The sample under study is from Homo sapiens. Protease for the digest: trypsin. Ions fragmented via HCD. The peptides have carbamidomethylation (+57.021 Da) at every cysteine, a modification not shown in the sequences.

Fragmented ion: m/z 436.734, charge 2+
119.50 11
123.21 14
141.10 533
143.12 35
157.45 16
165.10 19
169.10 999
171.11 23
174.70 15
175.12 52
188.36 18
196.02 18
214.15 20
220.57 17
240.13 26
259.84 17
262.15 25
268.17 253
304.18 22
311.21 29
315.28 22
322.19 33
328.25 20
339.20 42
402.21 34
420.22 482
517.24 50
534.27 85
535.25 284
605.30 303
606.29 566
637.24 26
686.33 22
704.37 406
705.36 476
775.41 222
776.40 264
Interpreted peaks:
* 175.12 = y1 +R
* 262.15 = y2 +S
* 420.22 = y4 +GT
* 534.27 = y5 +N
* 605.30 = y6 +A
* 704.37 = y7 +V
* 775.41 = y8 +A
* 169.10 = b2 +PA
* 268.17 = b3 +V
* 339.20 = b4 +A
* 402.21 = y4-H2O
* 517.24 = y5-NH3
* 141.10 = a2
* 311.21 = a4
* 143.12 = internal-AV-CO
* 171.11 = internal-AV
Best candidate: PAVANGTSR, high
Modified residues: none | Calculated mass: 871.4512 Da | Share of listed intensity explained: 65% | Bond coverage: 7 of 8 | Protein match: ELL-associated factor 1 (EAF1, Q96JC9)